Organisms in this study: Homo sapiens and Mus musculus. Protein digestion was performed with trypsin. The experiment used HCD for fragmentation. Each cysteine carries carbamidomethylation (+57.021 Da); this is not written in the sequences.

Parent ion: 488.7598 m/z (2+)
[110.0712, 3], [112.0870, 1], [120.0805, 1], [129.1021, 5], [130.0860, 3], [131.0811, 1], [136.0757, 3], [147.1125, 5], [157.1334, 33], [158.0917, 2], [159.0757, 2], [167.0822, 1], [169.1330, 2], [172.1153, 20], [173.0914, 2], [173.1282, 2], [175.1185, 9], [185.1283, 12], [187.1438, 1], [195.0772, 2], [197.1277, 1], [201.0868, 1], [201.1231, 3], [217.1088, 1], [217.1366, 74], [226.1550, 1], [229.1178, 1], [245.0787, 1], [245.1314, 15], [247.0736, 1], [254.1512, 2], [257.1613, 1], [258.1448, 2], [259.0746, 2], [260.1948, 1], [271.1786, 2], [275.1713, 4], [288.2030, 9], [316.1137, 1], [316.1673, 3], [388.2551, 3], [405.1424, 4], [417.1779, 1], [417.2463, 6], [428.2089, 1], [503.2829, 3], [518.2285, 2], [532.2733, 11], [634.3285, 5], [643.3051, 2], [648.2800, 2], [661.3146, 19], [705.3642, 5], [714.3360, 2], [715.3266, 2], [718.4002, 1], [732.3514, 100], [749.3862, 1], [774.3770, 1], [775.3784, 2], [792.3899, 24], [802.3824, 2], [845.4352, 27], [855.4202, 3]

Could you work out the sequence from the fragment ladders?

With m/z 488.7598 and charge 2+, the precursor has a neutral mass of 975.505 Da.

We read the y series from the C-terminus, starting from water plus a proton (19.018):
y1 147.1125: +128.0947 = K
y2 275.1713: +128.0588 = Q
y3 388.2551: +113.0838 = L/I
y4 503.2829: +115.0278 = D
y5 634.3285: +131.0456 = M
y6 705.3642: +71.0357 = A
y7 792.3899: +87.0257 = S
Mass difference, last y ion to MH+: 184.12 = tentatively A + L/I, order unknown

That gives (184.12 Da)SAMDLQK; these steps do not settle the rest. Mass does not tell L from I, so L stands for either.

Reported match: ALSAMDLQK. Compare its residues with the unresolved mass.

Gap 184.12 -> AL (184.121)
Whole peptide: calculated 975.506 Da, measured 975.505.

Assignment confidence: 99%
Identified fragments: a(2) 157.1334; y(7) 792.3899; b(2) 185.1283; y(5) 634.3285; y(6) 705.3642; y(1)-H2O 129.1021; y(1) 147.1125; y(2) 275.1713; internal SAMD 405.1424; y(3) 388.2551; y(1)-NH3 130.0860; y(4) 503.2829; y(2)-NH3 258.1448; b(3)-H2O 254.1512; y(7)-H2O 774.3770; y(2)-H2O 257.1613
Another precursor seems to contribute: MLAEDELR (2+), giving y(1) 175.1185; b(2) 245.1314; y(2) 288.2030; b(3) 316.1673; y(3) 417.2463; y(4) 532.2733; y(5) 661.3146; y(6) 732.3514; y(7) 845.4352